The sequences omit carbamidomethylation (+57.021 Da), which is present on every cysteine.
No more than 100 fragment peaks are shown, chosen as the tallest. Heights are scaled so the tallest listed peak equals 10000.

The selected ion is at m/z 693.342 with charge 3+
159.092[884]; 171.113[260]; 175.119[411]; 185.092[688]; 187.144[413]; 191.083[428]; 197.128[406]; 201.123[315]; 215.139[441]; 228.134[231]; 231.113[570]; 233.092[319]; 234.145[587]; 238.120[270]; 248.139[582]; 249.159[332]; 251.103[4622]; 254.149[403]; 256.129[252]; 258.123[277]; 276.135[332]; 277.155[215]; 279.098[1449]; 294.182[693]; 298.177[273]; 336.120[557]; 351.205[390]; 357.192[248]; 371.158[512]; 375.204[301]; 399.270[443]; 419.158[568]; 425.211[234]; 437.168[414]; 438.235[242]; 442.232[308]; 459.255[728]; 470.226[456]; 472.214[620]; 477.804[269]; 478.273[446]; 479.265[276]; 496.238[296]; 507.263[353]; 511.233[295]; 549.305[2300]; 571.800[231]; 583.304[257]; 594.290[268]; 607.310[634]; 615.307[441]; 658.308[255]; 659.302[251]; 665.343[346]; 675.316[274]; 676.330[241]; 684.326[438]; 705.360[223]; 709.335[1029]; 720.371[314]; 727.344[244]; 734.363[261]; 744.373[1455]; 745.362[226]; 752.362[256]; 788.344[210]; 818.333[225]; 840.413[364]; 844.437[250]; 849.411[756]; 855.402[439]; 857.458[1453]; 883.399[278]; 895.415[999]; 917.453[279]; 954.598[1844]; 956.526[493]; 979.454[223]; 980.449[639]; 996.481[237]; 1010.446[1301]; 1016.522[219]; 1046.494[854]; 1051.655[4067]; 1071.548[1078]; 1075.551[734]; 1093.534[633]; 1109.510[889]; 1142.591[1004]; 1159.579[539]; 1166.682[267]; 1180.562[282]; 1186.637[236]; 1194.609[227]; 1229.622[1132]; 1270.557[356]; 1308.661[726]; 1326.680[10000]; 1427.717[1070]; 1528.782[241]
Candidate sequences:
* DYGTLTTPSADVIHEMLSK 99%
Modifications: none
Theoretical neutral mass: 2077.0038 Da
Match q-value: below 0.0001
Precursor neutral mass: 2077.004 Da
Order not shown by the fragments: D1-Y2, M16-L17, S18-K19
Fragment assignments: 185.092 int. PS; 187.144 int. TL-CO; 197.128 int. TL-H2O; 201.123 int. LS; 215.139 int. TL; 234.145 y(2); 238.120 int. PSA-H2O; 251.103 a(2); 256.129 int. PSA; 279.098 b(2); 336.120 b(3); 371.158 int. PSAD; 419.158 b(4)-H2O; 437.168 b(4); 470.226 int. PSADV; 478.273 y(4); 479.265 int. VIHE; 511.233 int. IHEM; 571.800 y(10)++; 607.310 y(5); 615.307 y(11)++; 705.360 y(13)-H2O++; 727.344 y(6)-NH3; 744.373 y(6); 849.411 b(8); 857.458 y(7); 956.526 y(8); 1071.548 y(9); 1142.591 y(10); 1229.622 y(11); 1308.661 y(12)-H2O; 1326.680 y(12); 1427.717 y(13); 1528.782 y(14)

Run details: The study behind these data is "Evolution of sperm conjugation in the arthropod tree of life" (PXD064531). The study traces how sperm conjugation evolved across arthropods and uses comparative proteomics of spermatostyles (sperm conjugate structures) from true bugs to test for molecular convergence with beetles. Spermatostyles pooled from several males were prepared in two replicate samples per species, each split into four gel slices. Sample details: organism: Cuerna striata; material: spermatostyles (pooled from several males); extract: SDS-PAGE gel slice, in-gel tryptic digest; fraction: gel slice 4. The digest was prepared with trypsin. Data acquired on Orbitrap Fusion Lumos.